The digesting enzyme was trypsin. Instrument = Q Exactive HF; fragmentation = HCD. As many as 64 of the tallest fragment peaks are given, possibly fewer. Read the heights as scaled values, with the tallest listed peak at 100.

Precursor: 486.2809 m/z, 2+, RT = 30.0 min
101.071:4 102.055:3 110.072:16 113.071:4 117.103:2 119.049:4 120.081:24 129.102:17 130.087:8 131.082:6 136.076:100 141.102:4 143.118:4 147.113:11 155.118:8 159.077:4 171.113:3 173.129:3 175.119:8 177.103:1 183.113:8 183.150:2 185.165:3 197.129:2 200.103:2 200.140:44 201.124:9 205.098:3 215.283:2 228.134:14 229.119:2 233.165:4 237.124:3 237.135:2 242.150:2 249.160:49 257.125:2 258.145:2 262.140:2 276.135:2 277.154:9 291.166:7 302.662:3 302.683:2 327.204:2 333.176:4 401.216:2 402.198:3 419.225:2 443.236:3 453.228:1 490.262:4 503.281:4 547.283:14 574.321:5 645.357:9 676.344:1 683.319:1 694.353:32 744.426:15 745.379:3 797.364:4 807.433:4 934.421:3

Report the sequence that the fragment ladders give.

The precursor ion (m/z 486.2809, charge 2+) has a neutral mass of 970.547 Da.

y-ion series, C-terminus onward, starting at 19.018 (water plus a proton):
y1 147.113: +128.095 = K
y2 262.140: +115.027 = D
y3 333.176: +71.036 = A
y5 503.281: +170.105 = a gap (could be A + V, or G + L/I, in either order)
y6 574.321: +71.040 = A
y7 645.357: +71.036 = A
y8 744.426: +99.069 = V
Step from the final y ion to the whole peptide (MH+): 227.13 = a gap (could be A + R, or L/I + N, or Q + V, in either order)

The b series goes from the N-terminus, and its starting value is a proton (1.007):
b2 228.134: +227.127 = a gap (could be A + R, or L/I + N, or Q + V, in either order)
b3 327.204: +99.070 = V

Sequence with mass gaps: {227.127}VAA{170.105}ADK.

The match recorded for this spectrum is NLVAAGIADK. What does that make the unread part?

The gap of 227.127 is NL, calculated 227.127.
The gap of 170.105 is GI, calculated 170.106.
Whole peptide: calculated 970.545 Da, measured 970.547.

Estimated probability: 99%
Interpreted peaks:
129.102 y1-H2O
130.087 y1-NH3
147.113 y1
200.103 int AAG
200.140 a2
228.134 b2
242.150 int VAA
262.140 y2
327.204 b3
333.176 y3
503.281 y5
574.321 y6
645.357 y7
744.426 y8
807.433 b9-H2O